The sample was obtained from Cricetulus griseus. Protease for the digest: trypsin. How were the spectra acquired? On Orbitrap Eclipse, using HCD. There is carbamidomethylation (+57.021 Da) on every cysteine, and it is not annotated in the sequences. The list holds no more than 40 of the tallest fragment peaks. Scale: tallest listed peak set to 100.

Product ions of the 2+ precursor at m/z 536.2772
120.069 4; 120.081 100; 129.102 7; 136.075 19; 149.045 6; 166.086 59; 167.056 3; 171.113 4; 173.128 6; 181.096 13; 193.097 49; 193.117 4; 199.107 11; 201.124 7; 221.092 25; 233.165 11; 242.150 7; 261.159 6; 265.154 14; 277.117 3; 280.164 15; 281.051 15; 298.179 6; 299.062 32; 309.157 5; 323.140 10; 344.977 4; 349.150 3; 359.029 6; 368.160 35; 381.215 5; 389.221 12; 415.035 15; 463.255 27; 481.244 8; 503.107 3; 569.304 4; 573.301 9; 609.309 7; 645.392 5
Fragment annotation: imm F (120.081); y(1) (166.086); a(2) (193.097); b(3) (368.160); y(4) (463.255); b(2) (221.092); imm Y (136.075); y(2) (265.154); PT-H2O internal (181.096); FIQ internal (389.221); FI-CO internal (233.165); PT internal (199.107); y(5)-H2O (573.301); b(4) (481.244); IQ internal (242.150); TV internal (201.124); TV-CO internal (173.128); FI internal (261.159); PT-CO internal (171.113)
Suggested sequence: GYFIQPTVF [99%]
Chemical formula: C54H74N10O13
Calculated monoisotopic mass: 1070.5437 Da
Error: -3.6 ppm
Stretches of unproven order: G1-Y2, P6-T7